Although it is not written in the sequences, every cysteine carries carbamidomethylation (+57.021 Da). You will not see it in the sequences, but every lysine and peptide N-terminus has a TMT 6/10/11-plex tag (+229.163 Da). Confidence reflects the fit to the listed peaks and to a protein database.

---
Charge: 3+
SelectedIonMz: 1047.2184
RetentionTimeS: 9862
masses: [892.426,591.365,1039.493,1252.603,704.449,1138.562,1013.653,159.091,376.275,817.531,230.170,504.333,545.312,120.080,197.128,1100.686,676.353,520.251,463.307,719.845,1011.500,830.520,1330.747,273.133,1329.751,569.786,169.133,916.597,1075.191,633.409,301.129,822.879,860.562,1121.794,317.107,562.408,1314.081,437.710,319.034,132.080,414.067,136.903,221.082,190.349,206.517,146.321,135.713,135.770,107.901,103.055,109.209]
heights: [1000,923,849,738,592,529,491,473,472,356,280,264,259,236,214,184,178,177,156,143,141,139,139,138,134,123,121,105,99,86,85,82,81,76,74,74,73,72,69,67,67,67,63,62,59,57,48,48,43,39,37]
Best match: TVDMTDFVNWATSLNDSPVLISQK (confidence 99%)
Error: +0.7 ppm
Cleavages seen: 15 of 23
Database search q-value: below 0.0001
From protein: Complement component C9 (C9, A0ABI8A5A3)
Protein positions: 454-477
Species: Felis catus
Observed mass: 3138.633 Da
Explained peaks:
| m/z | ion |
|---|---|
| 120.080 | imm F |
| 159.091 | imm W |
| 169.133 | int(PV-CO) |
| 197.128 | int(PV) |
| 230.170 | cleaved tag |
| 273.133 | int(NW-CO) |
| 301.129 | int(NW) |
| 317.107 | int(NDS) |
| 376.275 | y1 |
| 504.333 | y2 |
| 545.312 | b3 |
| 591.365 | y3 |
| 676.353 | b4 |
| 704.449 | y4 |
| 817.531 | y5 |
| 892.426 | b6 |
| 916.597 | y6 |
| 1011.500 | a7 |
| 1013.653 | y7 |
| 1039.493 | b7 |
| 1100.686 | y8 |
| 1138.562 | b8 |
| 1252.603 | b9 |
| 1329.751 | y10 |
| 1330.747 | y10 isotope |

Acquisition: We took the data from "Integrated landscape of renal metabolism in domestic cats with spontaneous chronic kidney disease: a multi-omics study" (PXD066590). Taxon: Felis catus. Conditions of this sample: material: kidney cortex. Protein digestion was performed with trypsin. Instrument = Orbitrap Fusion Lumos.